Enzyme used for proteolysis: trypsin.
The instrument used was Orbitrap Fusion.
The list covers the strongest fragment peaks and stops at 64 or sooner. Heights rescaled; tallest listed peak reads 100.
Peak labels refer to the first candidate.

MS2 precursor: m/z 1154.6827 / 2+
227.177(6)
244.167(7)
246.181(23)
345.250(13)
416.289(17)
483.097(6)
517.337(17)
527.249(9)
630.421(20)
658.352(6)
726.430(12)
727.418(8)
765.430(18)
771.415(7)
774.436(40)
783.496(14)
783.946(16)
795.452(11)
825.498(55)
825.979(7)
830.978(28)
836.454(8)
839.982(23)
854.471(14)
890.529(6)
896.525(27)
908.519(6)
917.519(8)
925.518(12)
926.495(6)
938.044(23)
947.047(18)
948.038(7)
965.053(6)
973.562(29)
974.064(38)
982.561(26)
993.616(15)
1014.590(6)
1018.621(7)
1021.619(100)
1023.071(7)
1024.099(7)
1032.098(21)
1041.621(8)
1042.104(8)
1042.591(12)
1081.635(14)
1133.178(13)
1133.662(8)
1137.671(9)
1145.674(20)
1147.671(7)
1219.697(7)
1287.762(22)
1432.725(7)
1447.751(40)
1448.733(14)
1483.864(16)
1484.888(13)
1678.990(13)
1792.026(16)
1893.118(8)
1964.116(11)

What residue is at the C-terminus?
Lysine, symbol K.

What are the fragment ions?
1021.619 b10; 825.498 b8; 774.436 b16-H2O++; 974.064 b20-H2O++ isotope; 973.562 b20-H2O++; 830.978 b17-H2O++; 896.525 b18++; 982.561 b20++; 938.044 b19-H2O++; 839.982 b17++; 246.181 y2; 1287.762 y13; 1032.098 b21++; 630.421 y6; 1145.674 parent-H2O++; 947.047 b19++; 517.337 y5; 416.289 y4; 1792.026 b18; 1483.864 y15; 1081.635 b22++; 345.250 y3; 726.430 b7; 1964.116 b20; 227.177 b2

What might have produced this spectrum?
LIGSAQRVPVPTGSTTILTAVVK
Est. probability: 99%

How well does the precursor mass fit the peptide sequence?
The error is -0.8 ppm relative to the theoretical m/z of 1154.6836.

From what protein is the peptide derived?
Glyceraldehyde-3-phosphate dehydrogenase (gap, A0A3E2VDK0, Enterocloster citroniae), residues 235 to 257 (other genes whose proteins hold it: 3).